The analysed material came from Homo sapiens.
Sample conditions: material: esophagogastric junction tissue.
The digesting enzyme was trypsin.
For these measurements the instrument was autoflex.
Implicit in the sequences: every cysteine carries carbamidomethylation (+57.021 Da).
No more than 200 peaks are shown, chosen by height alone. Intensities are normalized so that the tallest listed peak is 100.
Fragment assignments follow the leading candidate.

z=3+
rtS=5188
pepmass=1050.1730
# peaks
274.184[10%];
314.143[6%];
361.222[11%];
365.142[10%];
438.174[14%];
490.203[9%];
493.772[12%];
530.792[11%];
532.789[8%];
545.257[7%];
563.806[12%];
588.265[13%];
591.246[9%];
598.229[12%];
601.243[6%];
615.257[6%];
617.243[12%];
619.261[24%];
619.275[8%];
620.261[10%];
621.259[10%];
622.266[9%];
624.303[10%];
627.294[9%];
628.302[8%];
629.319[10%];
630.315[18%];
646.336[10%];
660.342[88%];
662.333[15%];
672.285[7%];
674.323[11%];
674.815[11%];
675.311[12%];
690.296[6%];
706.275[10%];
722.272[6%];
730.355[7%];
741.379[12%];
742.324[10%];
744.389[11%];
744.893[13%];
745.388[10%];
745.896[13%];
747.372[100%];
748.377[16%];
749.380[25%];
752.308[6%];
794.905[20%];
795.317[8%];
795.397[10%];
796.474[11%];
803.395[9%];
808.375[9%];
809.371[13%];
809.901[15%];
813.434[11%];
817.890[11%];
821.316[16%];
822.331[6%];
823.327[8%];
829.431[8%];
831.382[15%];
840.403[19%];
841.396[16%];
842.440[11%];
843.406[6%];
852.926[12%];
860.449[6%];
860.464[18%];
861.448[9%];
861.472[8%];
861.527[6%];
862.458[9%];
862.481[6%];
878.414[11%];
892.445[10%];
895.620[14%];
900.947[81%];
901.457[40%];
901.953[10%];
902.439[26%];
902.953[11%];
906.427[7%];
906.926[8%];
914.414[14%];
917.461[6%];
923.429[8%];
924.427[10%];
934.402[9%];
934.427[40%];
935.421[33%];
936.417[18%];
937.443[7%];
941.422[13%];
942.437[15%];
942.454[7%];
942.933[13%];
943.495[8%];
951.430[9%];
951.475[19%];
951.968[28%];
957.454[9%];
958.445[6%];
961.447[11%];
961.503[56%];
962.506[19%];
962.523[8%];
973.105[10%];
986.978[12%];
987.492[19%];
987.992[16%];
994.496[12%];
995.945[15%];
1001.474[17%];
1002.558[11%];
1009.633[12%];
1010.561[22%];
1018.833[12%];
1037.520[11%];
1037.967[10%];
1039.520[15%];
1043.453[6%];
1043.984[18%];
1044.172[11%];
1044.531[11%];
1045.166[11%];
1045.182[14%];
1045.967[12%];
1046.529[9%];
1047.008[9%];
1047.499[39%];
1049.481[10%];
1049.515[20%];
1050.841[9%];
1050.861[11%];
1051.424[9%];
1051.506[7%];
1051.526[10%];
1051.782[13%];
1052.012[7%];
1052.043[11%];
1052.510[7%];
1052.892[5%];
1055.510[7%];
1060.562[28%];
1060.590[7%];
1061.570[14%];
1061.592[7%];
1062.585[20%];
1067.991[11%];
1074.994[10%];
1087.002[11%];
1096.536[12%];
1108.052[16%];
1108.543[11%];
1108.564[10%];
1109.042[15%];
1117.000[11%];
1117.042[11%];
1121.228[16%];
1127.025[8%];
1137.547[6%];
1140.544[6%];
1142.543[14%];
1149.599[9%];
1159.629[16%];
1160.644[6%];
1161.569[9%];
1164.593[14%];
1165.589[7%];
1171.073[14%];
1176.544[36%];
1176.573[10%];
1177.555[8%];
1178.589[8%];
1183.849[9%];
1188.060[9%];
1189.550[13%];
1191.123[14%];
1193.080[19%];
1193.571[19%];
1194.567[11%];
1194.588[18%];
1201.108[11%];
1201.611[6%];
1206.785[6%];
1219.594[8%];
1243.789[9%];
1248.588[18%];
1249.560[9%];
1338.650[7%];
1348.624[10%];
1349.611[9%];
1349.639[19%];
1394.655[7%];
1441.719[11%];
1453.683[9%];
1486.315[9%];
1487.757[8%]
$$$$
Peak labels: 274.184 (y2); 361.222 (y3); 530.792 (y10^2); 601.243 (b6-H2O); 619.261 (b6); 620.261 (b6+i); 660.342 (y6); 730.355 (y7-NH3); 744.389 (y14^2); 744.893 (y14^2+i); 745.388 (y14^2+2i); 745.896 (y14^2+3i); 747.372 (y7); 748.377 (y7+i); 794.905 (y15^2); 842.440 (y8-H2O); 843.406 (y16-H2O^2); 860.464 (y8); 861.472 (y8+i); 862.481 (y8+2i); 892.445 (y17-NH3^2); 900.947 (y17^2); 901.457 (y17^2+i); 901.953 (y17^2+2i); 906.427 (a9); 934.427 (b9); 942.454 (y18-H2O^2); 943.495 (y9-H2O); 951.475 (y18^2); 961.503 (y9); 962.506 (y9+i); 986.978 (y19^2); 987.492 (y28^3); 1044.172 (p-H2O^3); 1047.499 (b10); 1060.562 (y10); 1061.570 (y10+i); 1108.052 (y21^2); 1159.629 (y11); 1164.593 (y22^2); 1176.544 (b11); 1177.555 (b11+i); 1191.123 (y23-H2O^2); 1348.624 (b13); 1487.757 (y14)
First choice: MGMEAVMALLEATPDTPACVVTLSGNQSVR - 0.99
Modified residues: only the fixed ones
Formula: C131H222N36O45S4
Monoisotopic mass: 3147.5073 Da
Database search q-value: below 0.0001
Order not shown by the fragments: M1-G2, M3-V6, M7-A8, P14-D15, P17-C19, G25-Q27, V29-R30